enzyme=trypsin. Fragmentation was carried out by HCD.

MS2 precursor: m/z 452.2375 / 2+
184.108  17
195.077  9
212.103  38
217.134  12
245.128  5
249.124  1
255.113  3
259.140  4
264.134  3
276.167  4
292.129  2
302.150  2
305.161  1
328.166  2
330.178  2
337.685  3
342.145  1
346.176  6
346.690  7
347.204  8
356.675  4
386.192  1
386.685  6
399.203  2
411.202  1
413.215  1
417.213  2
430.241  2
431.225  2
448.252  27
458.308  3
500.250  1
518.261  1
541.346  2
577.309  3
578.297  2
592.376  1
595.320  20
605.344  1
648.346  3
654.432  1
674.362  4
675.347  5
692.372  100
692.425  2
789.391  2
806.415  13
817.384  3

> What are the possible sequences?
PNPFTATR 99%

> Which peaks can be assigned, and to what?
y2 276.167
y3 347.204
y4 448.252
y5 595.320
y6 692.372
y6++ 346.690
y7 806.415
b2 212.103
y2-NH3 259.140
y3-NH3 330.178
y4-H2O 430.241
y4-NH3 431.225
y5-H2O 577.309
y5-NH3 578.297
y6-H2O 674.362
y6-NH3 675.347
y6-H2O++ 337.685
y7-NH3 789.391
b2-NH3 195.077
b3-NH3 292.129
a2 184.108
int PF-CO 217.134
int PF 245.128
int FT 249.124
int PFT-H2O 328.166
int PFT 346.176
int PFTA 417.213
int PFTAT 518.261

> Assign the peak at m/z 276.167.
The peak at m/z 276.167 is the ion y2, which here means the last 2 residues (TR), charge 1+.

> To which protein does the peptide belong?
Para-aminobenzoate/anthranilate synthase glutamine amidotransferase (pabA, Q8KC61), residues 119 to 126.